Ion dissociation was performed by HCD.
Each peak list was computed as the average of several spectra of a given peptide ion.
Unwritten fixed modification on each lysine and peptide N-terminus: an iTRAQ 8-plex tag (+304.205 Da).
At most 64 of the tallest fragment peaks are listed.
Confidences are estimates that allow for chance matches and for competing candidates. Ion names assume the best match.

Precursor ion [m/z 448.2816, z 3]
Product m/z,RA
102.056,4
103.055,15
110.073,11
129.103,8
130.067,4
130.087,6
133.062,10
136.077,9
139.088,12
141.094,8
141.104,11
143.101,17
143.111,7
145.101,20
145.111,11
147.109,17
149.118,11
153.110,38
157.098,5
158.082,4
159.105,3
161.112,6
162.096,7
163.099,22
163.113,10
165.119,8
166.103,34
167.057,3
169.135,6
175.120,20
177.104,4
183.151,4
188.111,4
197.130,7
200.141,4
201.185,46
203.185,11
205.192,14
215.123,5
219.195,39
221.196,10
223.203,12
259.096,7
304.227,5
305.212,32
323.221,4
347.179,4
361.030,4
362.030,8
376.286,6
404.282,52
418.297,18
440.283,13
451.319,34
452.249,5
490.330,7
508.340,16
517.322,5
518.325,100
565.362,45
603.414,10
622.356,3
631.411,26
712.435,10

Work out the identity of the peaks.
y1: 451.319
y2: 508.340
y3: 565.362
y4: 712.435
b1: 404.282
b2: 518.325
b3: 631.411
a1: 376.286
a2: 490.330
a3: 603.414
tag ion: 305.212

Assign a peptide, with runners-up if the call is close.
1) VNIFGGK (0.99)

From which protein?
Glycogen phosphorylase (glgP, P0AC86), residues 584 to 590.

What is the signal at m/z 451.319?
That peak, m/z 451.319, is y1: the last residue (K), charge 1+.

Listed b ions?
b1, b2 and b3.

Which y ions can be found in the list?
y1, y2, y3 and y4.